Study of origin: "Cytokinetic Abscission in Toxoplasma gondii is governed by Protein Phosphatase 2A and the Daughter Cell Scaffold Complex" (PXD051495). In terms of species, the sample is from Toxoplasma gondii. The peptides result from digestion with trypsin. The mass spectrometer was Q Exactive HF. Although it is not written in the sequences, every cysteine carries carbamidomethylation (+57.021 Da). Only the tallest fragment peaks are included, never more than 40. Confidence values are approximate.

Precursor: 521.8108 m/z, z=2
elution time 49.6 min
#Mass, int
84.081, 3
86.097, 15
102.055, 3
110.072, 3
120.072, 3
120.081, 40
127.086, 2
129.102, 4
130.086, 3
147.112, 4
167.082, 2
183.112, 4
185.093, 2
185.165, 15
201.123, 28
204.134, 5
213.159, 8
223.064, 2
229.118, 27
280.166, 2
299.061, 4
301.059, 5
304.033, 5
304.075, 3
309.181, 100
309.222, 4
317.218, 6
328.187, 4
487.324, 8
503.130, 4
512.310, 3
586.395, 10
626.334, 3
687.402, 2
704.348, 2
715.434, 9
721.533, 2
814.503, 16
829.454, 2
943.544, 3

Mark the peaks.
201.123 [a2] | 229.118 [b2] | 814.503 [y8] | 86.097 [Imm-L/I] | 586.395 [y6] | 715.434 [y7] | 487.324 [y5] | 317.218 [y3] | 204.134 [y2] | 129.102 [y1-H2O] | 328.187 [b3] | 147.112 [y1] | 102.055 [Imm-E] | 943.544 [y9] | 130.086 [y1-NH3] | 84.081 [Imm-K-NH3]

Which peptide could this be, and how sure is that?
VEVEVGLIGK, secure, 99%